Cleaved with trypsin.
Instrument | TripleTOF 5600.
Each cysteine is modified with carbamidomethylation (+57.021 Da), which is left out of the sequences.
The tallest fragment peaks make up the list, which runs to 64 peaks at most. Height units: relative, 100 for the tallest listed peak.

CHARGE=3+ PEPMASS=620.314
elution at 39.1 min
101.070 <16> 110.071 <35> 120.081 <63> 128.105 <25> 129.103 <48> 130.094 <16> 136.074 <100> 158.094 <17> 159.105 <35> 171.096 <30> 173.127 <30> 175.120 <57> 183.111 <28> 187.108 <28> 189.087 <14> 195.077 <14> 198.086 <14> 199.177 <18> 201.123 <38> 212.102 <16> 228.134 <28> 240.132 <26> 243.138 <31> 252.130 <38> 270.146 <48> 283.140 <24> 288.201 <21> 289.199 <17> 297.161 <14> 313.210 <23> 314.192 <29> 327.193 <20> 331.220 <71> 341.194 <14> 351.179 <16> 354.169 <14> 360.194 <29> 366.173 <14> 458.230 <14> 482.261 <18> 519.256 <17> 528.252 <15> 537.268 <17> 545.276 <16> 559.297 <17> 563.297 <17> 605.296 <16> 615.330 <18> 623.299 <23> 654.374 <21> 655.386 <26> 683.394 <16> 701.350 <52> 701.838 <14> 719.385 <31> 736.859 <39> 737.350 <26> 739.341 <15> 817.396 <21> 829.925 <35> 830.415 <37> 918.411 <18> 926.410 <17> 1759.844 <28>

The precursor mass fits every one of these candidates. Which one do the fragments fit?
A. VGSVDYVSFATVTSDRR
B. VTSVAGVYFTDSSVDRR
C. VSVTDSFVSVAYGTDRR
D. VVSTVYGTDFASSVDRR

(B)

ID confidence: near certain, 99%
Matched peaks:
175.120  y1 +R
331.220  y2 +R
719.385  y6
360.194  y6++
623.299  y10++
701.350  y12++ +GV
736.859  y13++ +A
829.925  y15++ +SV
1759.844  y16 +T
201.123  b2 +VT
158.094  y1-NH3
313.210  y2-H2O
314.192  y2-NH3
615.330  y5-NH3
817.396  y7-NH3
918.411  y8-NH3
183.111  b2-H2O
270.146  b3-H2O
173.127  a2
187.108  int(SV)
189.087  int(TS)
228.134  int(VAG)
120.081  immonium F
136.074  immonium Y